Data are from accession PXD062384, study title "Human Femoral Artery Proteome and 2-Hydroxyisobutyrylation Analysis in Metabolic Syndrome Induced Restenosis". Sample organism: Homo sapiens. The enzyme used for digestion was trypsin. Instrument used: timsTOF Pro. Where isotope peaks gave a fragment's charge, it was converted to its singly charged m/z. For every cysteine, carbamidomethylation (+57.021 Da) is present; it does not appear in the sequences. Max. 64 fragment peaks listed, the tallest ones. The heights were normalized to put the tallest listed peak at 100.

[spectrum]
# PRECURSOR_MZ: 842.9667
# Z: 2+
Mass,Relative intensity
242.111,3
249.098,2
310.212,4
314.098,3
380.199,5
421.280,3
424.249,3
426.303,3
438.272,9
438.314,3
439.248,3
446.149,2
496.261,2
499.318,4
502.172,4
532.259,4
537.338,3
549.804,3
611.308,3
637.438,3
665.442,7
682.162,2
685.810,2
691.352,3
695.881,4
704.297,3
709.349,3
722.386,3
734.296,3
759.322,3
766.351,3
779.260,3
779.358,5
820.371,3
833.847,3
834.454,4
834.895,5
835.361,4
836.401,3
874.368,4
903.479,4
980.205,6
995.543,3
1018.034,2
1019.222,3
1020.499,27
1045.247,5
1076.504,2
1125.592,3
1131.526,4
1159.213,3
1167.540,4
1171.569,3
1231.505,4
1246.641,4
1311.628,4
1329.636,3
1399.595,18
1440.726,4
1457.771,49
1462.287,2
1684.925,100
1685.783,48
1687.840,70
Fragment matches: {"836.401": "y8", "1020.499": "y10 +PS", "1457.771": "y14", "438.314": "b4", "665.442": "b6 +VQ", "1131.526": "y11-NH3", "1440.726": "y14-NH3", "421.280": "b4-NH3", "834.454": "prec-NH3^2", "1684.925": "prec", "310.212": "int. VPI", "438.272": "int. PIVQ"}
Call: KVPIVQPSFGAEDLGK
ID confidence: high
Modifications: none
Molecular formula: C77H125N19O23
Calculated mass: 1683.9196 Da
Error: -0.4 ppm
Share of listed intensity explained: 42%
Bonds covered: 4 of 15
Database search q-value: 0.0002
Species: Homo sapiens
Precursor neutral mass: 1683.919 Da
Order not shown by the fragments: K1-V2, P3-I4, V5-Q6, P7-S8, F9-K16